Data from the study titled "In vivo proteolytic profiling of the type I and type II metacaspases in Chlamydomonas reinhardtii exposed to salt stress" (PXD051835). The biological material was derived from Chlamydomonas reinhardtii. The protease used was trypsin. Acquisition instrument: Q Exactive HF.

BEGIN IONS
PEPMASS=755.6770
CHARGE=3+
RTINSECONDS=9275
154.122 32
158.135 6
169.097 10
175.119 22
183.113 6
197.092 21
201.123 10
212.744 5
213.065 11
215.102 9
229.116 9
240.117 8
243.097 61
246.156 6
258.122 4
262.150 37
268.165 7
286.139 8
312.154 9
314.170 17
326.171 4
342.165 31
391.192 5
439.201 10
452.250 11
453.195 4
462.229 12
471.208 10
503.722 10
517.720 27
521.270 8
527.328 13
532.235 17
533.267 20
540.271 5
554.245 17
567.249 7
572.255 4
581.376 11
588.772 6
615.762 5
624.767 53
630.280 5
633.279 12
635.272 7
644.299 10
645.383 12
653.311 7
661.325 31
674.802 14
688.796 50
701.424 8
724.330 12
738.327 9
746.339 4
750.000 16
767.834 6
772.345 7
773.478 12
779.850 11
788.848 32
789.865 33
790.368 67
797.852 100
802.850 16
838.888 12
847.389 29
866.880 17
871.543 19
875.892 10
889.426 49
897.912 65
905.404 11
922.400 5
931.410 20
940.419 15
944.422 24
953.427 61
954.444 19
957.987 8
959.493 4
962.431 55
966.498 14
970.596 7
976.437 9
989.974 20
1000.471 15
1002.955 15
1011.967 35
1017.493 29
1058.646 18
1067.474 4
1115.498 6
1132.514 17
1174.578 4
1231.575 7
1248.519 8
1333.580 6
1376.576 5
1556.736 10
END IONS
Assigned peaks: 175.119 = y_1+ | 262.150 = y_2+ | 391.192 = y_3+ | 462.229 = y_4+ | 533.267 = y_5+ | 661.325 = y_6+ | 790.368 = y_7+ | 889.426 = y_8+ | 1017.493 = y_9+ | 1132.514 = y_10+ | 1231.575 = y_11+ | 1556.736 = y_14+ | 905.404 = b_8+ | 1248.519 = b_11+ | 1376.576 = b_12+ | 644.299 = y_6-NH3+ | 772.345 = y_7-H2O+ | 1000.471 = y_9-NH3+ | 1115.498 = b_10-H2O+ | 750.000 = p-NH3+++ | 326.171 = int PVE
Proposed sequence: AEVET(+79.97)VPVEVDQVEQAAESR (good, 95%)
Mods: phosphorylation on T5 | Theoretical neutral mass: 2264.0210 Da | Precursor error: -5.2 ppm | Share of listed intensity explained: 23% | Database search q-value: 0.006 | Protein match: Uncharacterized protein (CHLRE_11g478800v5, A0A2K3D8I4) | Residues: 2-21 | Species: Chlamydomonas reinhardtii